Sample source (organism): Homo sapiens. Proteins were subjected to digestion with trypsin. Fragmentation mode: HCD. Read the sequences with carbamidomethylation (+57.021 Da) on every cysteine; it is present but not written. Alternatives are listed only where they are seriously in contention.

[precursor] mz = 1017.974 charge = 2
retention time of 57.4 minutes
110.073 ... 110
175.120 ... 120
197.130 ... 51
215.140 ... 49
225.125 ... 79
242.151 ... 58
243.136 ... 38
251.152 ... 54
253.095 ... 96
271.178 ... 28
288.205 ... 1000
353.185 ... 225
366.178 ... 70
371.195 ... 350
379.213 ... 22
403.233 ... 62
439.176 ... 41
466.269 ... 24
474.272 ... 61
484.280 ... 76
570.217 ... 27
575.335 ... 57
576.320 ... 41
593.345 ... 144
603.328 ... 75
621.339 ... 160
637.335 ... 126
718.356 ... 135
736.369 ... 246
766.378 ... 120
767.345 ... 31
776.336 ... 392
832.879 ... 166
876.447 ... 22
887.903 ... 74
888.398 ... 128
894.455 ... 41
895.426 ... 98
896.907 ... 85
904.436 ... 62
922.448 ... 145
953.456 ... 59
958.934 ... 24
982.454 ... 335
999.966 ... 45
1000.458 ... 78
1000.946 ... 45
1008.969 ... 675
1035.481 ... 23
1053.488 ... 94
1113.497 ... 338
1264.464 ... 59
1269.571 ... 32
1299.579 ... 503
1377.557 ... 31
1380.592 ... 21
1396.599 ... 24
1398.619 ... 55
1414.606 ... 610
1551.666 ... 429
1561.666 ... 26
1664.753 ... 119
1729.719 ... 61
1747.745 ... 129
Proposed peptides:
1. ELQLHDWMSEEYADLR, 0.99
Elemental formula: C89H131N23O30S; Calculated mass: 2033.9153 Da; Share of listed intensity explained: 94%
Matched peaks:
110.073 ... 110 <immonium H>
175.120 ... 120 <y1>
197.130 ... 51 <none>
215.140 ... 49 <a2>
225.125 ... 79 <b2-H2O>
242.151 ... 58 <internal-LQ>
243.136 ... 38 <b2>
251.152 ... 54 <internal-LH>
253.095 ... 96 <internal-HD>
271.178 ... 28 <y2-NH3>
288.205 ... 1000 <y2>
353.185 ... 225 <b3-H2O>
366.178 ... 70 <internal-LHD>
371.195 ... 350 <b3>
379.213 ... 22 <internal-QLH>
403.233 ... 62 <y3>
439.176 ... 41 <internal-HDW>
466.269 ... 24 <b4-H2O>
474.272 ... 61 <y4>
484.280 ... 76 <b4>
570.217 ... 27 <internal-HDWM>
575.335 ... 57 <none>
576.320 ... 41 <none>
593.345 ... 144 <a5>
603.328 ... 75 <b5-H2O>
621.339 ... 160 <b5>
637.335 ... 126 <y5>
718.356 ... 135 <b6-H2O>
736.369 ... 246 <b6>
766.378 ... 120 <y6>
767.345 ... 31 <none>
776.336 ... 392 <y12++>
832.879 ... 166 <y13++>
876.447 ... 22 <none>
887.903 ... 74 <y14-H2O++>
888.398 ... 128 <y14-NH3++>
894.455 ... 41 <a7>
895.426 ... 98 <y7>
896.907 ... 85 <y14++>
904.436 ... 62 <b7-H2O>
922.448 ... 145 <b7>
953.456 ... 59 <y15++>
958.934 ... 24 <none>
982.454 ... 335 <y8>
999.966 ... 45 <none>
1000.458 ... 78 <none>
1000.946 ... 45 <none>
1008.969 ... 675 <prec-H2O++>
1035.481 ... 23 <b8-H2O>
1053.488 ... 94 <b8>
1113.497 ... 338 <y9>
1264.464 ... 59 <none>
1269.571 ... 32 <b10>
1299.579 ... 503 <y10>
1377.557 ... 31 <none>
1380.592 ... 21 <b11-H2O>
1396.599 ... 24 <y11-H2O>
1398.619 ... 55 <b11>
1414.606 ... 610 <y11>
1551.666 ... 429 <y12>
1561.666 ... 26 <b12>
1664.753 ... 119 <y13>
1729.719 ... 61 <b14-H2O>
1747.745 ... 129 <b14>